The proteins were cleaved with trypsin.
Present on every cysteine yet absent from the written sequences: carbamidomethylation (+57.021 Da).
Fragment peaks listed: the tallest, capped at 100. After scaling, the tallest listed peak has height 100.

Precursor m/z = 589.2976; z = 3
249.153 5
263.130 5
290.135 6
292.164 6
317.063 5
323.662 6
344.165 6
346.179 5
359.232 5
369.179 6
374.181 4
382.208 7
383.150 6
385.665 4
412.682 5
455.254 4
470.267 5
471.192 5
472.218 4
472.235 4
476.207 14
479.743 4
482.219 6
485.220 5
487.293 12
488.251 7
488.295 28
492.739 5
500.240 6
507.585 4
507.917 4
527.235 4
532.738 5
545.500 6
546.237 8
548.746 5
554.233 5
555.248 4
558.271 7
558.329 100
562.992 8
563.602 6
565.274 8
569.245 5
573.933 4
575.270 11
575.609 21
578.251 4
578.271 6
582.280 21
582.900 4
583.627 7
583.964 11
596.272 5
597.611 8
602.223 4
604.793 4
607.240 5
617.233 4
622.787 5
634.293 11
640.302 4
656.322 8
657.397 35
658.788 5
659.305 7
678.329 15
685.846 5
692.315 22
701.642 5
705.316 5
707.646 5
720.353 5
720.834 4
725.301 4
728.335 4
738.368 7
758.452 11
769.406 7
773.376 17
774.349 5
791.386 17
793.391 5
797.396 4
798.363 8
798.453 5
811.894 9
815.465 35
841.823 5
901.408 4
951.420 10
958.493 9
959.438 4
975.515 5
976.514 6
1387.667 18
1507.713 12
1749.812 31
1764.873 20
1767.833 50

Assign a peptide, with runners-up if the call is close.
YKSPDTVCGTVAQIAR (firm, 99%)

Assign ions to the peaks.
359.23 (y3 +IAR); 487.29 (y4 +Q); 558.33 (y5 +A); 657.40 (y6 +V); 758.45 (y7 +T); 815.47 (y8 +G); 975.52 (y9 +C); 488.25 (y9^2); 1387.67 (y13); 292.16 (b2 +YK); 692.32 (b6); 791.39 (b7 +V); 951.42 (b8 +C); 476.21 (b8^2); 555.25 (b10^2 +GT); 604.79 (b11^2 +V); 640.30 (b12^2 +A); 470.27 (y4-NH3); 798.45 (y8-NH3); 958.49 (y9-NH3); 479.74 (y9-NH3^2); 685.85 (y13-NH3^2); 793.39 (y15-NH3^2); 773.38 (b7-H2O); 774.35 (b7-NH3); 546.24 (b10-H2O^2); 596.27 (b11-NH3^2); 583.63 (parent-NH3^3); 583.96 (parent-NH3^3 13C); 976.51 (y9 13C)

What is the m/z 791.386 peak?
m/z 791.386: b7, the first 7 residues (YKSPDTV), charge 1+.

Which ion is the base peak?
m/z 558.329 = y5; the last 5 residues (AQIAR), charge 1+.

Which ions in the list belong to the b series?
b2, b6, b7, b8, b10, b11 and b12.

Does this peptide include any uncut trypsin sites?
missed=1; after K2.